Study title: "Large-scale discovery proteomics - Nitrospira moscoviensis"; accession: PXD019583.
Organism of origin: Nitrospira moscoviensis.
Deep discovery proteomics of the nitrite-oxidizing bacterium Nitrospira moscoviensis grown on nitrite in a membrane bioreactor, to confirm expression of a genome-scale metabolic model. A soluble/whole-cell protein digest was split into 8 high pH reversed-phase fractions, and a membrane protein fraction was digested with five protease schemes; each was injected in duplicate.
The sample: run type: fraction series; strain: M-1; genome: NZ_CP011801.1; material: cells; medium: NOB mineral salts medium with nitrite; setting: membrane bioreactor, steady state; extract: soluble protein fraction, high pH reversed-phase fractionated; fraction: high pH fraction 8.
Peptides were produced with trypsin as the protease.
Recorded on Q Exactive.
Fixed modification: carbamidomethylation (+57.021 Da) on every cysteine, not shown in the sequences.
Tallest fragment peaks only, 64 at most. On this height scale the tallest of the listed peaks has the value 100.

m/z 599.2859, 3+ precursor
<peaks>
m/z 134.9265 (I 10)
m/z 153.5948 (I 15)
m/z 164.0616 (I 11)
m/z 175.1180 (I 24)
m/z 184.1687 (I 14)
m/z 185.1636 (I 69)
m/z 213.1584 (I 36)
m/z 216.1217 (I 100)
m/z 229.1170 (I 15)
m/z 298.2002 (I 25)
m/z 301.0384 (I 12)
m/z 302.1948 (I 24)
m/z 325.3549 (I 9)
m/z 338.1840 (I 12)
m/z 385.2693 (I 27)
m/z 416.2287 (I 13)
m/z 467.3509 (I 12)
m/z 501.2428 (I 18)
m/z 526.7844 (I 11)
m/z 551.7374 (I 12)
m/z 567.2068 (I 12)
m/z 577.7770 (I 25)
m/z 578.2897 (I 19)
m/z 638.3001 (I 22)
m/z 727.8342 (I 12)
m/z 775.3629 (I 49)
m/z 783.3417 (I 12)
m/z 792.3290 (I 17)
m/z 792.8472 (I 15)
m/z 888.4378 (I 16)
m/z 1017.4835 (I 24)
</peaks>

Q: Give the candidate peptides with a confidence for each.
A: IVEANDHEIHHYYR
Match probability: 0.99

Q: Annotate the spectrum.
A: 175.12 y1 | 185.16 a2 | 213.16 b2 | 229.12 VE internal | 338.18 y2 | 501.24 y3 | 577.78 y8^2+ | 638.30 y4 | 727.83 y11^2+ | 775.36 y5 | 783.34 y12-H2O^2+ | 888.44 y6 | 1017.48 y7

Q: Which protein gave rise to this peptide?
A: Outer membrane protein assembly factor BamE domain-containing protein (NITMOv2_0246, A0A0K2G6X8), residues 59 to 72.

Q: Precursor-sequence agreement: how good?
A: The error is -4.4 ppm relative to the theoretical m/z of 599.2885.

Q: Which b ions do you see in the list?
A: b2.

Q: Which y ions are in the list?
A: y1, y2, y3, y4, y5, y6, y7, y8 and y11.